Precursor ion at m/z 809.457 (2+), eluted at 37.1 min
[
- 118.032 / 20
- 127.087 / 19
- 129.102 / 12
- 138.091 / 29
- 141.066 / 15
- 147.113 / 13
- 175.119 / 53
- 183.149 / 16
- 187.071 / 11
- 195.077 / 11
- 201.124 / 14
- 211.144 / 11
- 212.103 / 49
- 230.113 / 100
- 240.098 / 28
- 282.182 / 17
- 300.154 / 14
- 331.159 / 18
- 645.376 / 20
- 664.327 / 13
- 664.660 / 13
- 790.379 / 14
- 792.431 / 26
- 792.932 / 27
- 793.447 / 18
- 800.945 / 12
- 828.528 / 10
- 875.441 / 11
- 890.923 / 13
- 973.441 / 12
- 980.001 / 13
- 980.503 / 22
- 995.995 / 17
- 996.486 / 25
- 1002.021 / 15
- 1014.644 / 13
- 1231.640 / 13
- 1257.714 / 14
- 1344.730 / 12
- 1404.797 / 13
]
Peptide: (cam)-RFGGESVLAGSIIVR, medium, 75%; other, very low, 25%
Identified fragments:
m/z 175.119: y1
m/z 790.379: b7
m/z 800.945: precursor-17(2+)
m/z 828.528: y8
m/z 1014.644: y10
m/z 1231.640: b12
m/z 1257.714: y13
m/z 1344.730: b13
m/z 1404.797: y14

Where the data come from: The sample: method: data-dependent acquisition. Proteins were proteolysed with trypsin. The fragmentation method was HCD.